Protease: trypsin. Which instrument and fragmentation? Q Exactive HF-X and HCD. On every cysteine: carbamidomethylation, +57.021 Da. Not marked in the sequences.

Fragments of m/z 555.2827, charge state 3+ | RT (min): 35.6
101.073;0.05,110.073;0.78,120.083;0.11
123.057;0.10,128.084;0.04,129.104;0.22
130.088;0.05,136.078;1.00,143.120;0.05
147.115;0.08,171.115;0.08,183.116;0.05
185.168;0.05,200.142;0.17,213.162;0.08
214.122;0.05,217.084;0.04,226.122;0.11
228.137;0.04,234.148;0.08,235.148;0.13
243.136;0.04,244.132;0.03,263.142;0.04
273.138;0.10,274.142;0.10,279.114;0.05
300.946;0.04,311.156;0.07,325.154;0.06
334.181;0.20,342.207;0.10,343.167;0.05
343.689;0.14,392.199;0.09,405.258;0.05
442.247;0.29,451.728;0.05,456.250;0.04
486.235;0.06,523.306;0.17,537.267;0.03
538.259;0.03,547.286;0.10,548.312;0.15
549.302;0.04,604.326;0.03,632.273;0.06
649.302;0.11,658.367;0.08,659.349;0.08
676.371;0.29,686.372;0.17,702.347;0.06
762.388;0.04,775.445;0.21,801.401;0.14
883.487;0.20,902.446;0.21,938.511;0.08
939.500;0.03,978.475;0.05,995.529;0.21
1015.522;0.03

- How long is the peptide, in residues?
  Its length is 13 residues.

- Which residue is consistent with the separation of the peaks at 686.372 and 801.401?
  Taking the difference yields 115.029, in agreement with aspartate (D), residue mass 115.027.

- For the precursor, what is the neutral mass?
  1662.826 Da. Working: subtract the proton mass 1.00728 from the m/z, then multiply by 3.

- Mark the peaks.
  y1: 147.115
y4: 523.306
y5: 686.372
y5 2+: 343.689
y6: 801.401
y7: 902.446
y7 2+: 451.728
y8: 1015.522
b2: 244.132
b4: 486.235
b5: 649.302
b5 2+: 325.154
b6: 762.388
b8: 978.475
y1-H2O: 129.104
y1-NH3: 130.088
y6-H2O 2+: 392.199
y11-NH3 2+: 702.347
b2-H2O: 226.122
b5-NH3: 632.273
imm Q: 101.073
imm Y: 136.078

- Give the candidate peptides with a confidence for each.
  - DKQNYLTDYGYRK - 99%
Likely also present: LGYVQSNISK/2 at m/z 554.81, with b2 171.115, y2 234.148, b3 334.181, y5 548.312, y6 676.371, y7 775.445, y8 938.511, y9 995.529